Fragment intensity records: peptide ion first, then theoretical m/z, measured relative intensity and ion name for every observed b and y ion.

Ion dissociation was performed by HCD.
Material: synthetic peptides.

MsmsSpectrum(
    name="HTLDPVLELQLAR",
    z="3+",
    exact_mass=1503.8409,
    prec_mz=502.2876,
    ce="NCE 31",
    mz=[175.12, 234.12, 239.11, 246.16, 282.64, 300.70, 352.20, 359.24, 365.22, 453.24, 467.22, 487.30, 564.28, 600.38, 663.35, 684.40, 729.43, 776.43, 842.51, 905.47, 1146.62],
    rel=[632, 49, 409, 141, 7, 34, 80, 406, 26, 53, 999, 551, 438, 701, 699, 37, 574, 151, 798, 89, 16],
    label=["y1", "b4^2+", "b2", "y2", "b5^2+", "y5^2+", "b3", "y3", "y6^2+", "b8^2+", "b4", "y4", "b5", "y5", "b6", "y12^2+", "y6", "b7", "y7", "b8", "b10"]
)

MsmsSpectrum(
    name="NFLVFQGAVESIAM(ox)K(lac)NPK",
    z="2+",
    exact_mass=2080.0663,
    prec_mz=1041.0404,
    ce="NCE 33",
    mz=[147.11, 244.17, 262.12, 358.21, 375.20, 474.27, 558.32, 804.41, 1105.56, 1105.57, 1332.68],
    rel=[93, 143, 629, 115, 999, 132, 167, 164, 107, 107, 96],
    label=["y1", "y2", "b2", "y3", "b3", "b4", "y4", "y14^2+", "y9", "b10", "y12"]
)

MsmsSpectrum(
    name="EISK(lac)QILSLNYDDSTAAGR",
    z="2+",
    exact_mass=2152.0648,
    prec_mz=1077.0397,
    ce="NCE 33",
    mz=[175.12, 330.17, 374.21, 562.29, 658.34, 677.32, 1069.45, 1269.57, 1382.65],
    rel=[999, 313, 220, 385, 223, 292, 367, 478, 419],
    label=["y1", "b3", "y4", "y6", "b5", "y7", "y10", "y12", "y13"]
)

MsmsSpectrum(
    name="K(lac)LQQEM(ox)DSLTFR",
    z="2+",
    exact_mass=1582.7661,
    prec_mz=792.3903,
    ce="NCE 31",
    mz=[175.12, 314.21, 322.19, 423.24, 423.70, 442.27, 443.21, 536.32, 570.32, 571.76, 623.35, 635.79, 692.33, 738.38, 885.41, 1014.46, 1142.51, 1262.59, 1270.57, 1383.66],
    rel=[999, 854, 333, 651, 27, 708, 76, 111, 135, 32, 594, 143, 177, 570, 198, 350, 683, 29, 268, 218],
    label=["y1", "b2", "y2", "y3", "b6^2+", "b3", "y7^2+", "y4", "b4", "y9^2+", "y5", "y10^2+", "y11^2+", "y6", "y7", "y8", "y9", "b10", "y10", "y11"]
)

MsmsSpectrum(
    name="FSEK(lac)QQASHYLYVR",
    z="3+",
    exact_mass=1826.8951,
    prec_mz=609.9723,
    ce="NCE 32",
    mz=[175.12, 235.11, 274.19, 364.15, 425.73, 437.25, 469.25, 504.77, 550.33, 564.27, 568.80, 632.83, 692.32, 713.40, 732.88, 797.40, 827.40, 840.92, 850.46, 891.42, 937.49, 1008.53, 1136.58, 1264.64],
    rel=[999, 825, 250, 116, 383, 430, 210, 220, 465, 190, 165, 181, 86, 683, 819, 559, 8, 612, 287, 30, 683, 731, 588, 306],
    label=["y1", "b2", "y2", "b3", "y6^2+", "y3", "y7^2+", "y8^2+", "y4", "b4", "y9^2+", "y10^2+", "b5", "y5", "y11^2+", "y12^2+", "b13^2+", "y13^2+", "y6", "b7", "y7", "y8", "y9", "y10"]
)

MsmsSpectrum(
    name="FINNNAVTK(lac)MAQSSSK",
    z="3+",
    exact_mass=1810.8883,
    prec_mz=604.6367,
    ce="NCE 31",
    mz=[147.11, 234.14, 261.16, 321.18, 375.20, 408.21, 489.25, 520.26, 536.27, 603.29, 607.30, 662.33, 674.33, 738.35, 746.37, 773.39, 874.44, 938.46, 1039.51, 1074.56],
    rel=[999, 227, 122, 56, 24, 172, 48, 147, 284, 324, 435, 63, 187, 481, 40, 271, 27, 23, 153, 31],
    label=["y1", "y2", "b2", "y3", "b3", "y4", "b4", "y9^2+", "y5", "b5", "y6", "y12^2+", "b6", "y7", "b13^2+", "b7", "b8", "y8", "y9", "b9"]
)

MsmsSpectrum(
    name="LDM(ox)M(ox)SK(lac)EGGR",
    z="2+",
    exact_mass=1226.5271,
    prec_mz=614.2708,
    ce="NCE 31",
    mz=[175.12, 229.12, 232.14, 289.16, 376.15, 418.20, 426.70, 500.22, 523.19, 557.73, 618.32, 705.35, 852.39, 939.38, 1114.45],
    rel=[275, 211, 87, 793, 199, 507, 31, 500, 17, 309, 276, 999, 222, 46, 14],
    label=["y1", "b2", "y2", "y3", "b3", "y4", "y7^2+", "y8^2+", "b4", "y9^2+", "y5", "y6", "y7", "b7", "y9"]
)

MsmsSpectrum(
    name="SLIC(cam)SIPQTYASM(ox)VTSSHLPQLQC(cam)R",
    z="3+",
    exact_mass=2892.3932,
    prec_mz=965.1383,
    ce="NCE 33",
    mz=[175.12, 201.12, 314.21, 1167.07],
    rel=[389, 999, 551, 249],
    label=["y1", "b2", "b3", "y20^2+"]
)

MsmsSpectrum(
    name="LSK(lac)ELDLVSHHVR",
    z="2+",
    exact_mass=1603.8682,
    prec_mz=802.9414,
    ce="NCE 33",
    mz=[175.12, 201.12, 274.19, 401.24, 411.25, 424.25, 530.28, 538.30, 548.31, 635.34, 643.37, 702.88, 734.41, 746.40, 758.39, 847.49, 871.48, 962.52, 1075.60, 1204.64, 1331.70, 1404.76, 1430.76, 1491.79],
    rel=[641, 72, 260, 205, 386, 33, 311, 71, 272, 942, 101, 281, 661, 251, 167, 699, 101, 999, 841, 816, 38, 126, 52, 30],
    label=["y1", "b2", "y2", "b3", "y3", "y7^2+", "b4", "y9^2+", "y4", "y5", "b5", "y11^2+", "y6", "y12^2+", "b6", "y7", "b7", "y8", "y9", "y10", "b11", "y11", "b12", "y12"]
)

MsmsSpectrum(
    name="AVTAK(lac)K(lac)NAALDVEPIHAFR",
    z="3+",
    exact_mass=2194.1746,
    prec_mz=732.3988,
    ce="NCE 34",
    mz=[171.11, 175.12, 272.16, 322.19, 343.20, 370.71, 393.22, 530.28, 643.37, 728.39, 740.42, 826.94, 869.46, 928.51, 968.53, 1083.56, 1196.64, 1267.68, 1338.72, 1452.76],
    rel=[402, 630, 288, 117, 76, 224, 230, 288, 123, 89, 999, 98, 392, 88, 313, 624, 326, 217, 219, 105],
    label=["b2", "y1", "b3", "y2", "b4", "y6^2+", "y3", "y4", "y5", "b13^2+", "y6", "y14^2+", "y7", "b8", "y8", "y9", "y10", "y11", "y12", "y13"]
)

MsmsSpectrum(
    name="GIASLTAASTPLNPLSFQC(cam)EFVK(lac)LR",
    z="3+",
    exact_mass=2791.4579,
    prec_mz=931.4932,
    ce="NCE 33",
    mz=[171.11, 175.12, 242.15, 288.20, 329.18, 488.32, 614.35, 970.52],
    rel=[131, 999, 246, 196, 247, 198, 82, 130],
    label=["b2", "y1", "b3", "y2", "b4", "y3", "b7", "b11"]
)

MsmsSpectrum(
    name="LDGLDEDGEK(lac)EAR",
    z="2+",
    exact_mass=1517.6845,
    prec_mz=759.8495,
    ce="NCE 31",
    mz=[175.12, 229.12, 246.16, 286.14, 375.20, 399.22, 438.71, 575.31, 643.29, 704.36, 758.32, 761.38, 815.34, 876.41, 1005.45, 1120.48, 1233.56, 1273.54, 1405.61],
    rel=[514, 608, 172, 999, 183, 34, 8, 247, 47, 36, 17, 462, 34, 368, 361, 882, 77, 19, 71],
    label=["y1", "b2", "y2", "b3", "y3", "b4", "y7^2+", "y4", "b6", "y5", "b7", "y6", "b8", "y7", "y8", "y9", "y10", "b11", "y12"]
)